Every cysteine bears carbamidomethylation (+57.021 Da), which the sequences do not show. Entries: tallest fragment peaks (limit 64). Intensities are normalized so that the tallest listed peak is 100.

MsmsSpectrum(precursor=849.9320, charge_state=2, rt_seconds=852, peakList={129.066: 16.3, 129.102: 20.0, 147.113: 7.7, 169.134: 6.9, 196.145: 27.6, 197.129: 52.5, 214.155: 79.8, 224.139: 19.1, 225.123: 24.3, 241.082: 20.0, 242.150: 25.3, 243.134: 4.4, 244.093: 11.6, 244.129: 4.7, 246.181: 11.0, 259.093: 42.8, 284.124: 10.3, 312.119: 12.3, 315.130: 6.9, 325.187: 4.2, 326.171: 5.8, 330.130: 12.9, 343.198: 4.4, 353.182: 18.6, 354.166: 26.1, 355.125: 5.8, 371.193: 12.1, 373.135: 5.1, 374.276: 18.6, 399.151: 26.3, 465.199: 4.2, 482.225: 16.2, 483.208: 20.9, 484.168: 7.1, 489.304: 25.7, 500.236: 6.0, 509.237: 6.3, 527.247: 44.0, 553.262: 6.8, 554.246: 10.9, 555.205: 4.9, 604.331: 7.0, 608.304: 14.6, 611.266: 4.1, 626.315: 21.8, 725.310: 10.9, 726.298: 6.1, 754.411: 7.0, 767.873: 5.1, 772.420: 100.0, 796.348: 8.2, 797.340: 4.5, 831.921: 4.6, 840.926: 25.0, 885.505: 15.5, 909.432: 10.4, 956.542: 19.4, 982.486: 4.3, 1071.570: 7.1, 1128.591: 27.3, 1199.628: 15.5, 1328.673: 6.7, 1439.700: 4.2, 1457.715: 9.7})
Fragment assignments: 147.113 [y1 +K] | 246.181 [y2 +V] | 374.276 [y3 +K] | 489.304 [y4 +D] | 604.331 [y5 +D] | 772.420 [y7 +PA] | 885.505 [y8 +L] | 956.542 [y9 +A] | 1071.570 [y10 +D] | 1128.591 [y11 +G] | 1199.628 [y12 +A] | 1328.673 [y13 +E] | 1457.715 [y14 +E] | 242.150 [b2 +QI] | 371.193 [b3 +E] | 500.236 [b4 +E] | 129.102 [y1-H2O] | 754.411 [y7-H2O] | 1439.700 [y14-H2O] | 224.139 [b2-H2O] | 225.123 [b2-NH3] | 353.182 [b3-H2O] | 354.166 [b3-NH3] | 482.225 [b4-H2O] | 483.208 [b4-NH3] | 553.262 [b5-H2O] | 554.246 [b5-NH3] | 611.266 [b6-NH3] | 725.310 [b7-H2O] | 726.298 [b7-NH3] | 796.348 [b8-H2O] | 909.432 [b9-H2O] | 767.873 [b15-H2O²⁺] | 214.155 [a2] | 343.198 [a3] | 840.926 [parent-H2O²⁺] | 129.066 [int(AG)] | 241.082 [int(EE-H2O)] | 243.134 [int(IE)] | 244.093 [int(AGD)] | 244.129 [int(DK)] | 259.093 [int(EE)] | 284.124 [int(PAD)] | 312.119 [int(EEA-H2O)] | 315.130 [int(AGDA)] | 330.130 [int(EEA)] | 373.135 [int(EAGD)] | 399.151 [int(PADD)] | 527.247 [int(PADDK)] | 626.315 [int(PADDKV)]
Peptide: QIEEAGDALPADDKVK, probability 99%
PTMs: none | Formula: C72H119N19O28 | Monoisotopic mass: 1697.8472 Da | Mass error: +1.3 ppm | Bond coverage: 13 of 15 | Protein's organism: Vibrio anguillarum | Observed mass: 1697.849 Da

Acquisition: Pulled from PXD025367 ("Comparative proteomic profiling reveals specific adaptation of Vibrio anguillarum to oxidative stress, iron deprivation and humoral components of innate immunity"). organism=Vibrio anguillarum. Proteolysis was carried out with trypsin. Fragment spectra were generated by HCD and measured on Q Exactive.